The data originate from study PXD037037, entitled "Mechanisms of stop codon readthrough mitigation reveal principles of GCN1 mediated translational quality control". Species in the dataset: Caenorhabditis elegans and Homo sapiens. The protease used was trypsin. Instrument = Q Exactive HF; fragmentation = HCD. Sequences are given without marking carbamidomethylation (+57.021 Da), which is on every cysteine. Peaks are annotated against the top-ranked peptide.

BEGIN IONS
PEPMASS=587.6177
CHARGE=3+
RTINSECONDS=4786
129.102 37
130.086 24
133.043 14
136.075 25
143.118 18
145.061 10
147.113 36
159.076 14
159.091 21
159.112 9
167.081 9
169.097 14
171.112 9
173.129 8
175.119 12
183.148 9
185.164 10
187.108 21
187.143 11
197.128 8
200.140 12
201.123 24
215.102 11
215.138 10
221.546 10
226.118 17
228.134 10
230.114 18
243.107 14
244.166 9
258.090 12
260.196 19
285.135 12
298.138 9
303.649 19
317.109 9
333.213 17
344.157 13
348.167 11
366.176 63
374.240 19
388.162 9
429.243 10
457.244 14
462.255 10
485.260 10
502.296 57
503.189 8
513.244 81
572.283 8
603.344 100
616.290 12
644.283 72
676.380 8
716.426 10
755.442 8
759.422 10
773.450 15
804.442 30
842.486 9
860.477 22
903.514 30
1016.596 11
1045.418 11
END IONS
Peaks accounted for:
| m/z | ion |
|---|---|
| 147.113 | y1 +K |
| 260.196 | y2 +L |
| 374.240 | y3 +N |
| 502.296 | y5 +GA |
| 603.344 | y6 +T |
| 716.426 | y7 +L |
| 773.450 | y8 +G |
| 860.477 | y9 +S |
| 366.176 | b3 +DIH |
| 513.244 | b4 +F |
| 644.283 | b5 +M |
| 1045.418 | b9 |
| 129.102 | y1-H2O |
| 130.086 | y1-NH3 |
| 755.442 | y8-H2O |
| 616.290 | y12-NH3(2+) |
| 348.167 | b3-H2O |
| 201.123 | a2 |
| 143.118 | int(GL-CO) |
| 145.061 | int(SG) |
| 159.076 | int(TG) |
| 171.112 | int(GL) |
| 187.143 | int(LT-CO) |
| 197.128 | int(LT-H2O) |
| 200.140 | int(NL-CO) |
| 215.138 | int(LT) |
| 228.134 | int(NL) |
| 230.114 | int(TGA) |
| 243.107 | int(GAN) |
| 258.090 | int(PC) |
| 285.135 | int(HF) |
| 344.157 | int(TGAN) |
| 133.043 | imm(C(cam)) |
Possible sequences:
* DIHFMPCSGLTGANLK (prob. 0.70)
* DIHFMPCSGLTGANIK (prob. 0.25)
These differ only by I and L, which have the same mass.